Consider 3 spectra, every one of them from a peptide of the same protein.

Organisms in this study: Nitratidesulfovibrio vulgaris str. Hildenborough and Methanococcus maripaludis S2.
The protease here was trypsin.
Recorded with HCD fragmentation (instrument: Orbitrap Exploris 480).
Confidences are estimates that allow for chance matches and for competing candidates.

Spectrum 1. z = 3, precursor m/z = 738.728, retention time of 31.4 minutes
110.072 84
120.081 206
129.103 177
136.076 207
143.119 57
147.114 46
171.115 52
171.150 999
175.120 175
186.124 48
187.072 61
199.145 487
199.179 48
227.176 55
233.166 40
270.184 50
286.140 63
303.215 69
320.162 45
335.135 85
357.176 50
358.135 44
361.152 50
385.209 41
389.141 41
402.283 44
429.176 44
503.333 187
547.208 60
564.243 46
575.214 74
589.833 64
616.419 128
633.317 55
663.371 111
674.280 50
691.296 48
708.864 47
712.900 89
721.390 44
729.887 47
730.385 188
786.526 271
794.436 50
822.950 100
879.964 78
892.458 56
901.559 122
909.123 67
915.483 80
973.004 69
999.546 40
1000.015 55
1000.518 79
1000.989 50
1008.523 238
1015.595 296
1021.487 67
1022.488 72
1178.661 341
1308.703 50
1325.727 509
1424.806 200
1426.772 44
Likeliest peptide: VVADANGYVFYNDGLITVKR (prob. 0.99)
Matched peaks: 120.081 immonium F; 136.076 immonium Y; 143.119 internal VA-28; 171.115 internal VA; 171.150 a2; 175.120 y1; 187.072 internal AD; 199.145 b2; 227.176 internal LI; 270.184 b3; 286.140 internal VAD; 303.215 y2; 320.162 internal GYV; 335.135 internal NGY; 357.176 internal VADA; 358.135 internal DANG; 385.209 b4; 402.283 y3; 503.333 y4; 589.833 y10^2; 616.419 y5; 663.371 y11^2; 712.900 y12^2; 786.526 y7; 794.436 y13^2; 822.950 y14^2; 879.964 y15^2; 901.559 y8; 915.483 y16^2; 973.004 y17^2; 1000.015 y18-17^2; 1000.518 y18-17^2+i; 1008.523 y18^2; 1015.595 y9; 1178.661 y10; 1308.703 y11-17; 1325.727 y11; 1424.806 y12

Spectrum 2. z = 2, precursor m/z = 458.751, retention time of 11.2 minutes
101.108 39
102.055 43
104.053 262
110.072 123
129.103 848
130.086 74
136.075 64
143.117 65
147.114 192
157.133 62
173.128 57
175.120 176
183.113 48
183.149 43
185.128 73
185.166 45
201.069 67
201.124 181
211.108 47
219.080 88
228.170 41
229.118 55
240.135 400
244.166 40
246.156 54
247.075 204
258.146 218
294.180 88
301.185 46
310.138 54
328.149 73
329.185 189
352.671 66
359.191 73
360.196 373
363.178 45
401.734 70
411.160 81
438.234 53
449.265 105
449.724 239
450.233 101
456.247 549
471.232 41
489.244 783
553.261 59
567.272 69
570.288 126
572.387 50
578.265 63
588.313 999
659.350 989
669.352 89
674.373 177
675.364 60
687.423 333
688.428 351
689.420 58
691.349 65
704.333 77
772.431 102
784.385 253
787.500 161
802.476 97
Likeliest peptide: GSLAVEGGAR (prob. 0.99)
Matched peaks: 102.055 immonium E; 157.133 internal LA-28; 173.128 internal SL-28; 175.120 y1; 183.113 internal SL-18; 185.128 internal LA; 201.124 internal SL; 211.108 internal VE-18; 229.118 internal VE; 240.135 b3-18; 246.156 y2; 258.146 b3; 301.185 a4; 329.185 b4; 360.196 y4; 450.233 precursor-17^2; 471.232 y5-18; 489.244 y5; 588.313 y6; 659.350 y7; 772.431 y8
Another precursor seems to contribute: MDVNPPDK, 2+, precursor 458.22. Ions: 147.114 y1; 247.075 b2; 359.191 y3; 456.247 y4; 570.288 y5; 784.385 y7

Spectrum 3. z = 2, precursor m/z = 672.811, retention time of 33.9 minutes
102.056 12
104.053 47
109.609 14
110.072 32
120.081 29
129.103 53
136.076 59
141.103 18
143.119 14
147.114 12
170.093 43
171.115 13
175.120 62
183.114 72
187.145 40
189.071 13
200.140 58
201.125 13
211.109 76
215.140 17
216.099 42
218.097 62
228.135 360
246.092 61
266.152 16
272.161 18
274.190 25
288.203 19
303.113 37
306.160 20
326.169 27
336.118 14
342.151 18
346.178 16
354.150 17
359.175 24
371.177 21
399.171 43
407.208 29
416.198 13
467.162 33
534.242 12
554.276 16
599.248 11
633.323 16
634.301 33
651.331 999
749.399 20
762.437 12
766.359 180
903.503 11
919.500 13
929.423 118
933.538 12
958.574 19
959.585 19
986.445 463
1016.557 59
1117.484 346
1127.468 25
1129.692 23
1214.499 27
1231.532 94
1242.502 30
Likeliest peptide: INMGYDPFTMR (prob. 0.99)
Matched peaks: 104.053 immonium M; 120.081 immonium F; 136.076 immonium Y; 175.120 y1; 189.071 internal MG; 200.140 a2; 211.109 b2-17; 218.097 internal NM-28; 228.135 b2; 246.092 internal NM; 303.113 internal NMG; 306.160 y2; 326.169 y5^2; 336.118 internal GYD; 342.151 b3-17; 346.178 internal PFT; 359.175 b3; 399.171 b4-17; 407.208 y3; 416.198 b4; 467.162 internal MGYD; 554.276 y4; 633.323 y5-18; 634.301 y5-17; 651.331 y5; 766.359 y6; 929.423 y7; 986.445 y8; 1117.484 y9; 1214.499 y10-17; 1231.532 y10

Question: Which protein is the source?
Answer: DUF342 domain-containing protein (DVU_1448, Q72C36, Nitratidesulfovibrio vulgaris).

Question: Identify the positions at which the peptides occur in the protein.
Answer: VVADANGYVFYNDGLITVKR (87-106), GSLAVEGGAR (159-168), INMGYDPFTMR (250-260).

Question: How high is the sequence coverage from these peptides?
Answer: They account for 41 of the protein's 378 residues (11%).